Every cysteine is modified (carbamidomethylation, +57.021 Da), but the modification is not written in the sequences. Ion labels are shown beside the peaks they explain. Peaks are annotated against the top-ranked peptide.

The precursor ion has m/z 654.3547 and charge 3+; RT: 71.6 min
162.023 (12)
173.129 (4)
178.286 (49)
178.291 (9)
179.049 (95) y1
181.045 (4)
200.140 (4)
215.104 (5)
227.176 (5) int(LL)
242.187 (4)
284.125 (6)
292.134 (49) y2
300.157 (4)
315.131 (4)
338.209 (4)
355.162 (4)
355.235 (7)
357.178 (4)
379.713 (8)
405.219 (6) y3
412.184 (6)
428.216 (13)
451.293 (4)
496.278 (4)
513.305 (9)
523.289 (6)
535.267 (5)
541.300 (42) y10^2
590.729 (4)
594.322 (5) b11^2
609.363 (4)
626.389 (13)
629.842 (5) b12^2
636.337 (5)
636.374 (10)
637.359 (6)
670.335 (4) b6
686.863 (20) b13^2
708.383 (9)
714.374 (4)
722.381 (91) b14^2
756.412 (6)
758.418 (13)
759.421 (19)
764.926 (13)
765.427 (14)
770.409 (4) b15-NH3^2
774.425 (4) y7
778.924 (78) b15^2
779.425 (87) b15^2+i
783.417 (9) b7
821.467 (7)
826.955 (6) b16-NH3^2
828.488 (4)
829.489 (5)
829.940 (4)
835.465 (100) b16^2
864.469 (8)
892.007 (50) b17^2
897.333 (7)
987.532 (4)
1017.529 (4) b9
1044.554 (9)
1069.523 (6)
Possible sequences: {"LGSQFHIPHGLANALLIC": "very high"}
Mods: only the fixed ones; Chemical formula: C89H141N25O23S; Error: +3.6 ppm; Explained intensity: 65%; Bonds covered: 11 of 17; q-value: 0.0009; Precursor neutral mass: 1960.042 Da; Residues whose order the peaks leave open: L1-H6, G10-L11

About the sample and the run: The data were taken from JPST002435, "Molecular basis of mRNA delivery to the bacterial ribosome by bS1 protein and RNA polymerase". The sample analysed here came from Escherichia coli. Conditions of this sample: fraction: peptide SEC fraction 8. The protease here was trypsin. Instrument: Orbitrap Fusion Lumos, HCD.